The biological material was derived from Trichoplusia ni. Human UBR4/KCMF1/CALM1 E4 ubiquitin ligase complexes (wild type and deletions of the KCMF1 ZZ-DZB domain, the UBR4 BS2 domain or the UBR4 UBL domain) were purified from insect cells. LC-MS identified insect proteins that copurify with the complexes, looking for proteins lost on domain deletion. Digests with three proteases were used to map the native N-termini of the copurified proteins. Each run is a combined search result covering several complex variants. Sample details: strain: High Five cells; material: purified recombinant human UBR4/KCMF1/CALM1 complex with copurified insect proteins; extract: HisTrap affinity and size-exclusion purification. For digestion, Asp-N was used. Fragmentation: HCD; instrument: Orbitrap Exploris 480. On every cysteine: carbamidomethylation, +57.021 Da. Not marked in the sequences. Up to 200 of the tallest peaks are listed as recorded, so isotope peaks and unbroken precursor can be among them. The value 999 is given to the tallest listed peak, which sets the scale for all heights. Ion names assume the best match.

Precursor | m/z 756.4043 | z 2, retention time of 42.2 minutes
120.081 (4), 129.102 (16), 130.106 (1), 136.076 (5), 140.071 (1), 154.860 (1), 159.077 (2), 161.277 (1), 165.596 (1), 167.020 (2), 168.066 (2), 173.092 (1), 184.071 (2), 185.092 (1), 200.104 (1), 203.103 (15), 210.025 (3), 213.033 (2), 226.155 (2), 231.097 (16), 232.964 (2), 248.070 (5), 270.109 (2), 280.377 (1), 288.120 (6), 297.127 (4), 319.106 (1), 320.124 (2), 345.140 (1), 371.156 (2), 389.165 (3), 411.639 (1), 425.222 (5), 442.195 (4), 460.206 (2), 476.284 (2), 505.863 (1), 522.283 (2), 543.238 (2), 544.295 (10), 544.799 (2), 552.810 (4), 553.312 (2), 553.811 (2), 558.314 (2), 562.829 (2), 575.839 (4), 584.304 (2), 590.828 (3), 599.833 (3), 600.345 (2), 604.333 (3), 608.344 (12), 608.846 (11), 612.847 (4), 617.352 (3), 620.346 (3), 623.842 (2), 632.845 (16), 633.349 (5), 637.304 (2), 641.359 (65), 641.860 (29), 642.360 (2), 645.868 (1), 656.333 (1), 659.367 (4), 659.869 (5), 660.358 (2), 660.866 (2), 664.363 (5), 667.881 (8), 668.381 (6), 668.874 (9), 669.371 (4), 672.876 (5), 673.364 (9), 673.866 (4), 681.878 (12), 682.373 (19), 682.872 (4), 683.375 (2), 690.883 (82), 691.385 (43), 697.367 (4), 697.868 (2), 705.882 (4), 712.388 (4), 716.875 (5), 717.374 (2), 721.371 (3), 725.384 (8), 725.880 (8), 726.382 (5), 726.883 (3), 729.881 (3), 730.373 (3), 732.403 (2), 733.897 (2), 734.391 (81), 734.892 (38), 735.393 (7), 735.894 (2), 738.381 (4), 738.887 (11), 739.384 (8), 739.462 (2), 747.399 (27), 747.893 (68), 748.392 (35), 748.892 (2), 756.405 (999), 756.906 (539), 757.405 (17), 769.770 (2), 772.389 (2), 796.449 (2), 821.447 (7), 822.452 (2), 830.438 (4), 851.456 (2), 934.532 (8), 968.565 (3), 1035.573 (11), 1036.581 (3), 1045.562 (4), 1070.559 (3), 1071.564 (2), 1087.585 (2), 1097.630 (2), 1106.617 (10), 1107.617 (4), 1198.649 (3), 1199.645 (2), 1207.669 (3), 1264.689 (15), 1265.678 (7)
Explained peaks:
297.127: y2 +FM
425.222: y3 +K
682.373: y5 +TR
476.284: y7²⁺ +IR
612.847: y10²⁺ +TAT
641.359: y11²⁺ +G
705.882: y12²⁺ +E
231.097: b2 +TE
288.120: b3 +G
389.165: b4 +T
460.206: b5 +A
830.438: b8 +TIR
1087.585: b10 +TR
544.295: b10²⁺
608.344: b11²⁺ +K
681.878: b12²⁺ +F
664.363: y5-H2O
821.447: y6-NH3
934.532: y7-NH3
1035.573: y8-NH3
1106.617: y9-NH3
1207.669: y10-NH3
604.333: y10-NH3²⁺
1264.689: y11-NH3
632.845: y11-NH3²⁺
697.367: y12-NH3²⁺
270.109: b3-H2O
371.156: b4-H2O
442.195: b5-H2O
543.238: b6-H2O
1070.559: b10-NH3
1198.649: b11-NH3
599.833: b11-NH3²⁺
672.876: b12-H2O²⁺
673.364: b12-NH3²⁺
203.103: a2
747.399: precursor-H2O²⁺
747.893: precursor-NH3²⁺
756.405: precursor²⁺
159.077: internal GT
173.092: internal TA
120.081: imm(F)
544.799: b10²⁺ iso1
608.846: b11²⁺ iso1
633.349: y11-NH3²⁺ iso1
641.860: y11²⁺ iso1
642.360: y11²⁺ iso2
673.866: b12-NH3²⁺ iso1
683.375: y5 iso1
697.868: y12-NH3²⁺ iso1
748.392: precursor-NH3²⁺ iso1
748.892: precursor-NH3²⁺ iso2
756.906: precursor²⁺ iso1
757.405: precursor²⁺ iso2
822.452: y6-NH3 iso1
1036.581: y8-NH3 iso1
1071.564: b10-NH3 iso1
1107.617: y9-NH3 iso1
1199.645: b11-NH3 iso1
Rank 1: TEGTATIRTRKFM
Posterior probability: 0.99
Mods: none | Precursor mass error: +1.0 ppm | Backbone bonds with an ion: 10 of 12 | Organism: Trichoplusia ni | Cleavage: one end was not made by the enzyme